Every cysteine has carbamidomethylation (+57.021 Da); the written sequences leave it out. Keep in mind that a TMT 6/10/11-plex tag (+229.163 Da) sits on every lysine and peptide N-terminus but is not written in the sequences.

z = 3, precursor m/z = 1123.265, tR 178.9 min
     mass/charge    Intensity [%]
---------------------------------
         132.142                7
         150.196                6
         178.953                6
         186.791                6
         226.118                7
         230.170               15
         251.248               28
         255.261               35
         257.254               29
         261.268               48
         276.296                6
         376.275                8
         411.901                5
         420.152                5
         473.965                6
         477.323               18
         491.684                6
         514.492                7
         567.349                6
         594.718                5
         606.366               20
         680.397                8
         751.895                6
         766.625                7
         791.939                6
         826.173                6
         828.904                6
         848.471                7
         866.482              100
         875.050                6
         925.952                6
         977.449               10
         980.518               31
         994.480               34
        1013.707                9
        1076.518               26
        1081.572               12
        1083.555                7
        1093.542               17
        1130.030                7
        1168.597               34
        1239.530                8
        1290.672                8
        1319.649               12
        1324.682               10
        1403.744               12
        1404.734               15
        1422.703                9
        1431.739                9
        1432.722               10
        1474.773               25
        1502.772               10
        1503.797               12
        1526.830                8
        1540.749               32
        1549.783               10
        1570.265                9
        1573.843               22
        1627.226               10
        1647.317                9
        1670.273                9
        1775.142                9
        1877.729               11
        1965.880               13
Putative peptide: AYGSRDDVPQIAVIITDGVSTNPYETK
Match probability: 99%
Competing matches: none
PTMs: only the fixed ones
Molecular formula: C143[13C]8H241N35[15N]2O49
Matched intensity: 50%
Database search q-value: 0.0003
Protein match: VWFA domain-containing protein (MGAL_10B052808, A0A8B6CB10)
Precursor neutral mass: 3366.773 Da
Order taken from the database: A1-D7, P9-I11, V13-I15, T16-D17, G18-V19, P23-Y24
Fragment ions: y1 = 376.275, y2 = 477.323, y3 = 606.366, y5 = 866.482, y6 = 980.518, y7 = 1081.572, y8 = 1168.597, y10 = 1324.682, y12 = 1540.749, b7 = 994.480, b8 = 1093.542, b11 = 1431.739, b12 = 1502.772, b12^2 = 751.895, y5-H2O = 848.471, y11-NH3 = 1422.703, b7-NH3 = 977.449, b8-NH3 = 1076.518, a11 = 1403.744, a12 = 1474.773, PQ internal = 226.118, intact tag = 230.170

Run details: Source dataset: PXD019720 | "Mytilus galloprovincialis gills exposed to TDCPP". The sample under study is from Mytilus galloprovincialis. The sample: run type: fraction series; material: gills; mixed conditions: control, solvent control (acetone) and TDCPP 10 µg/L at 7 and 28 days; extract: high pH reversed-phase peptide fraction; fraction: fraction 4. Proteins were digested with trypsin. What were the spectra measured on? LTQ Orbitrap Elite.